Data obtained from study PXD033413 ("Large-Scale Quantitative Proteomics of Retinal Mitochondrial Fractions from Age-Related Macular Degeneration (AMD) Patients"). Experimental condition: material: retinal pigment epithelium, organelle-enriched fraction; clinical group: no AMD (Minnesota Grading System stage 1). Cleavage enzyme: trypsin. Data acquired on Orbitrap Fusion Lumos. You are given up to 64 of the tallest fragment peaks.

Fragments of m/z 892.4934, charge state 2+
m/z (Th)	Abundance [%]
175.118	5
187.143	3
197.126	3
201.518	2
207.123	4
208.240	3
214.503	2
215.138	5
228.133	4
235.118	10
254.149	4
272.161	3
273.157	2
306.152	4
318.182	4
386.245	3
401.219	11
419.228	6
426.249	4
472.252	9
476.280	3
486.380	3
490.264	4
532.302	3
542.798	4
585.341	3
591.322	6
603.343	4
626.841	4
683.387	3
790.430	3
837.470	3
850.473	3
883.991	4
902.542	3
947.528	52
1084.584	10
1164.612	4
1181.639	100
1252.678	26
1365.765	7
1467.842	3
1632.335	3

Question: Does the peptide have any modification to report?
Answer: No, there is none to report.

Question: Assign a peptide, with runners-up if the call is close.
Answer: FGLTLAPHPFNITISR
Match probability: 99%

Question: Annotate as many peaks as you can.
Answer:
- 175.118: y1
- 187.143: internal LT-CO
- 197.126: internal LT-H2O
- 207.123: internal PH-CO
- 215.138: internal LT
- 228.133: internal NI
- 235.118: internal PH
- 254.149: internal GLT-H2O
- 272.161: internal GLT
- 318.182: b3
- 401.219: b4-H2O
- 419.228: b4
- 472.252: internal PFNI
- 476.280: y4
- 542.798: y9++
- 585.341: b6-H2O
- 591.322: y10++
- 603.343: b6
- 626.841: y11++
- 683.387: y12++
- 837.470: b8
- 850.473: y7
- 883.991: parent-NH3++
- 947.528: y8
- 1084.584: y9
- 1164.612: y10-NH3
- 1181.639: y10
- 1252.678: y11
- 1365.765: y12

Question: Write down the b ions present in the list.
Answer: b3, b4, b6 and b8.

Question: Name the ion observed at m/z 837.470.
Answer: m/z 837.470 = b8; the first 8 residues (FGLTLAPH), charge 1+.

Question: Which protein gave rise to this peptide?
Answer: Cytochrome P450 2U1 (CYP2U1, Q7Z449), residues 528 to 543.